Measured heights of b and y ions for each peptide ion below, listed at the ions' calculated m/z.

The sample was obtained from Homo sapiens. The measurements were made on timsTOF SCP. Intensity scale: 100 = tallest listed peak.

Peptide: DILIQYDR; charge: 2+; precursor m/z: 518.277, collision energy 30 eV
229.118 21 b2
342.202 22 b3
453.209 20 y3
455.286 16 b4
581.268 53 y4
694.352 100 y5
746.408 2 b6
807.436 28 y6

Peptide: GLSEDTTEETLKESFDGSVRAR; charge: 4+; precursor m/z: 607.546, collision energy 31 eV
323.193 100 y6++
497.757 66 y9++
562.278 72 y10++
603.262 41 b6
626.326 77 y11++
645.379 63 y6
652.814 16 b12++
682.868 78 y12++
733.392 80 y13++
760.406 45 y7
797.913 76 y14++
862.434 62 y15++
912.958 83 y16++
962.395 59 b9
963.482 36 y17++
994.506 45 y9
1020.995 72 y18++

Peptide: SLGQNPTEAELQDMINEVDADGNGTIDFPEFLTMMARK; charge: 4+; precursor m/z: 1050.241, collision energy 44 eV
386.203 59 b4
500.246 42 b5
597.299 71 b6
737.380 17 y6
743.365 72 y12++
827.389 41 b8
878.942 100 y15++
898.427 55 b9
964.474 25 y17++
1021.987 65 y18++
1115.019 58 y20++
1223.628 36 y10
1268.612 22 b12
1383.639 37 b13

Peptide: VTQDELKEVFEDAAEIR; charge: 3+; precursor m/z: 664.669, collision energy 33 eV
288.203 23 y2
329.182 17 b3
402.198 21 y7++
407.719 12 b7++
417.246 35 y3
444.209 14 b4
472.240 27 b8++
475.733 20 y8++
488.283 76 y4
559.320 11 y5
573.251 27 b5
653.836 28 y11++
659.830 22 b11++
674.347 100 y6
686.336 11 b6
710.378 32 y12++
717.343 22 b12++
752.862 19 b13++
774.899 18 y13++
803.389 79 y7
814.430 25 b7
832.412 42 y14++
896.442 46 y15++
943.473 6 b8
946.965 34 y16++
950.458 33 y8
1042.542 13 b9
1049.526 18 y9
1178.569 12 y10
1189.610 9 b10
1306.664 11 y11
1419.748 13 y12

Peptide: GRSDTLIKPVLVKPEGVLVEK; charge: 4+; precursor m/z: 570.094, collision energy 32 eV
276.155 47 y2
375.224 32 y3
416.189 23 b4
435.750 100 y8++
436.253 50 b8++
484.780 65 b9++
488.308 42 y4
499.798 65 y9++
517.237 46 b5
587.376 27 y5
630.321 50 b6
640.390 58 b12++
644.398 47 y6
655.408 47 y12++
703.935 4 y13++
704.438 48 b13++
743.405 25 b7
767.982 53 y14++
773.440 22 y7
870.493 47 y8
871.500 39 b8
998.588 25 y9
1097.656 41 y10
1309.809 43 y12